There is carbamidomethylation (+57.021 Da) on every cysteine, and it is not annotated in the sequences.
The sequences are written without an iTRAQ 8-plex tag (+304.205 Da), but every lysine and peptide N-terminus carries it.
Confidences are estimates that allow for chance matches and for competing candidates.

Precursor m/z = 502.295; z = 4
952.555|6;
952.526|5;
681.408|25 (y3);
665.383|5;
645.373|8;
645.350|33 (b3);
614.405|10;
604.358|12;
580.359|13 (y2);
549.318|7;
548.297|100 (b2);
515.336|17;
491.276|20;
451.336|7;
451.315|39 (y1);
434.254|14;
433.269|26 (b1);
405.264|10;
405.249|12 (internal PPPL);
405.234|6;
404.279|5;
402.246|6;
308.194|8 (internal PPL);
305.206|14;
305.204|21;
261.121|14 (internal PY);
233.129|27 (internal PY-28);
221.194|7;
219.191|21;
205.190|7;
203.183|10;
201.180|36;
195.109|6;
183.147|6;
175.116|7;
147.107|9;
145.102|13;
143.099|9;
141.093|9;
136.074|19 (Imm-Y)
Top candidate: QDPPPLPYLTEK (near certain, 99%)
Mods: only the fixed ones
Molecular formula: C79[13C]14H148N20[15N]2O26
Intensity explained: 50%
Backbone bonds with an ion: 6 of 11
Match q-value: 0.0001
Precursor neutral mass: 2005.151 Da
Residues the ladder does not order: P4-L9

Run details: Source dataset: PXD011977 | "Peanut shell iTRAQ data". Organism of origin: Arachis hypogaea. Conditions of this sample: run type: fraction series; material: shell; extract: high-pH reversed-phase peptide fraction; itraq channels: mixed treatment conditions. The sample was digested using trypsin. MS/MS acquired on TripleTOF 5600.